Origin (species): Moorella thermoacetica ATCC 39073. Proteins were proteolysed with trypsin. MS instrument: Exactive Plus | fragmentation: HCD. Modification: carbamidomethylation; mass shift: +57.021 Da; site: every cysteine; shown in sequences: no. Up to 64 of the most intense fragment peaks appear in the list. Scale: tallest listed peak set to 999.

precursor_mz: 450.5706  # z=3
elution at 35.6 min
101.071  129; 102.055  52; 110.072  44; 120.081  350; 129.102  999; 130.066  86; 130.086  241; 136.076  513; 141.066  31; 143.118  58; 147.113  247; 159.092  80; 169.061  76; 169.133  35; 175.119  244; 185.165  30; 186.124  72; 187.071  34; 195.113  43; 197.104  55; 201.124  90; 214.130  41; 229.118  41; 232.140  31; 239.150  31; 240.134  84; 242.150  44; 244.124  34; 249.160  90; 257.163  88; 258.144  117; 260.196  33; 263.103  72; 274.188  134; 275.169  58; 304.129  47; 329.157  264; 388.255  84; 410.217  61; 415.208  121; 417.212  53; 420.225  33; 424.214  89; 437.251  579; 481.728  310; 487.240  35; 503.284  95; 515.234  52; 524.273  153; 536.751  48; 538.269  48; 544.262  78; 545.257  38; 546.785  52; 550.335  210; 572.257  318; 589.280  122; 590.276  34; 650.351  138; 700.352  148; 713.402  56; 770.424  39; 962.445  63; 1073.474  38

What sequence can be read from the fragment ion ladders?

The 3+ precursor ion, m/z 450.5706, has neutral mass 1348.690 Da.

Take water plus a proton (19.018) as the start and read the y series from the C-terminus:
y1 147.113: +128.095 = K
y2 275.169: +128.056 = Q
y3 388.255: +113.086 = L/I
y4 503.284: +115.029 = D
y5 650.351: +147.067 = F
Step from the last y ion to MH+: 699.35 = a gap, left open

b series | from N-terminus | start H+ (1.007):
b2 214.130: +213.123 = a gap that fits G + R, or N + V (order open)
b3 329.157: +115.027 = D
b4 515.234: +186.077 = W
b5 572.257: +57.023 = G
b6 700.352: +128.095 = K
b8 962.445: +262.093 = a gap that fits D + F, or M + M (order open)
Whole peptide (MH+, less water) minus the last b ion: 369.24 = a gap, left open

These singly charged ions give only part of the sequence: [213.123 Da]DWGKFDLQK. L stands for leucine or isoleucine, which have the same mass.

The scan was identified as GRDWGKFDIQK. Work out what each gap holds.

- GR: calculated 213.123, observed 213.123
Peptide mass: 1348.689 Da (calculated).

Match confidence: 99%
Interpreted peaks: immonium Q (101.071), immonium F (120.081), y1-H2O (129.102), y1-NH3 (130.086), y1 (147.113), immonium W (159.092), b2-NH3 (197.104), b2 (214.130), y2-NH3 (258.144), y2 (275.169), b3 (329.157), y3 (388.255), b7-H2O++ (415.208), b7++ (424.214), b8++ (481.728), a4 (487.240), y4 (503.284), b4 (515.234), b9++ (538.269), a5 (544.262), b5 (572.257), y5 (650.351), b6 (700.352), b8 (962.445)